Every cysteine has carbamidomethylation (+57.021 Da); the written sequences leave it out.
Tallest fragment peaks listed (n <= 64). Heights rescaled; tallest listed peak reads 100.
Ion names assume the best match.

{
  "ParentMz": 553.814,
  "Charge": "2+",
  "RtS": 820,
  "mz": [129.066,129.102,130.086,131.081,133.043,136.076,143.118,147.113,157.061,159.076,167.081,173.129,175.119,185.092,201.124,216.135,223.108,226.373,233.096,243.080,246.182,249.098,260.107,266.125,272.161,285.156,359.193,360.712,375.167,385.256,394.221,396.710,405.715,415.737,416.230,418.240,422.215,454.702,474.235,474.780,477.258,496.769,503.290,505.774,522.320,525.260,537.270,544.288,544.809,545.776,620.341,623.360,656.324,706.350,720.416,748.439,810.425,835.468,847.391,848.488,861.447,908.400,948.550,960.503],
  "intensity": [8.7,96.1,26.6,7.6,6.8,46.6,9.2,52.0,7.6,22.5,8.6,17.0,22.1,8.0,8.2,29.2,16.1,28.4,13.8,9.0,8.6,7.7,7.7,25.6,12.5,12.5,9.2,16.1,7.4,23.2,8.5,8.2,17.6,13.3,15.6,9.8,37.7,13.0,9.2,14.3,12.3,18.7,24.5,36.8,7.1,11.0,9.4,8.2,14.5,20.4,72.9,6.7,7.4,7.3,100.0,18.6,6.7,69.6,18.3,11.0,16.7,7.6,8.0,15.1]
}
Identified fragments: y1 +K at 147.113 | y2 +V at 246.182 | y5 +PYN at 620.341 | y6 +K at 748.439 | y7 +S at 835.468 | y7^2+ at 418.240 | y8 +I at 948.550 | y8^2+ at 474.780 | y9^2+ +G at 503.290 | b2 +TG at 159.076 | b3 +I at 272.161 | b4 +S at 359.193 | b8 at 861.447 | y1-H2O at 129.102 | y1-NH3 at 130.086 | a2 at 131.081 | precursor-H2O^2+ at 544.809 | int PYN at 375.167 | int PYNV at 474.235 | immonium Y at 136.076
Ranked matches:
1. TGISKPYNVK 0.99
Molecular formula: C50H83N13O15 | Calculated mass: 1105.6132 Da | Share of listed intensity explained: 44% | Bonds covered: 7 of 9 | From protein: Synaptojanin-2 (SYNJ2, O15056) | Measured neutral mass: 1105.613 Da

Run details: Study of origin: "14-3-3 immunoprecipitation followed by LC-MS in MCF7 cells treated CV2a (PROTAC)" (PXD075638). Species of origin: Homo sapiens. The sample: strain: MCF7; material: cells; extract: pan-14-3-3 immunoprecipitation. enzyme=trypsin. These are HCD spectra acquired on Orbitrap Exploris 480.